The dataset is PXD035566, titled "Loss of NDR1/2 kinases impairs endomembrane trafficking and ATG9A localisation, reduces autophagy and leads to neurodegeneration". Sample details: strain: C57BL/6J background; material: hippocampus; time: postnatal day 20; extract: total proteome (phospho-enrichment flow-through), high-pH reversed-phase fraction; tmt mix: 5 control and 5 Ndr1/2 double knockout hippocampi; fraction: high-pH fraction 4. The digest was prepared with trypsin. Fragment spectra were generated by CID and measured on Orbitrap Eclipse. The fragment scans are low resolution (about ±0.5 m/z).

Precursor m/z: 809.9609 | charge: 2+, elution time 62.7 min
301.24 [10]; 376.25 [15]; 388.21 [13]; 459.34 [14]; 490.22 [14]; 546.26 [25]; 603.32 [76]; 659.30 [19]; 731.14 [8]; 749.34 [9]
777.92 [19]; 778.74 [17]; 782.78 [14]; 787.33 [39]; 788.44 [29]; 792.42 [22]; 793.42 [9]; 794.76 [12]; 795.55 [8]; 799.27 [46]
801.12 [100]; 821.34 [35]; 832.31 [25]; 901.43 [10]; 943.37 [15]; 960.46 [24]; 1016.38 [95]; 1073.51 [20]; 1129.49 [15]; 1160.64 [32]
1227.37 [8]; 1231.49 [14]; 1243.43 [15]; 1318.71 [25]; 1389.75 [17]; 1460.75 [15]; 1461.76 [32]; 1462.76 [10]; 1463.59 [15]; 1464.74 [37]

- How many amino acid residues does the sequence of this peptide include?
  Its length is 11 residues.

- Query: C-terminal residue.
  K = lysine.

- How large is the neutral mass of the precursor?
  Taking the proton mass 1.00728 off the m/z and then multiplying by 2 gives 1617.907 Da.

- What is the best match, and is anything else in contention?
  1. (+229.16)-ASASLQNDLNK(+229.16), 0.99

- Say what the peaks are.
  801.12: precursor-H2O 2+; 1016.38: b8; 603.32: y3; 787.33: b6; 1160.64: y8; 1318.71: y10; 546.26: b4; 832.31: y5; 960.46: y6; 1073.51: y7; 659.30: b5; 1243.43: b10; 943.37: y6-NH3; 376.25: y1; 1129.49: b9; 1231.49: y9; 459.34: b3; 490.22: y2; 388.21: b2; 901.43: b7; 301.24: b1

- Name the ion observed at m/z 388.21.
  At m/z 388.21: b2, corresponding to the first 2 residues (AS), charge 1+.

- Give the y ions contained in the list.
  y1, y2, y3, y5, y6, y7, y8, y9 and y10.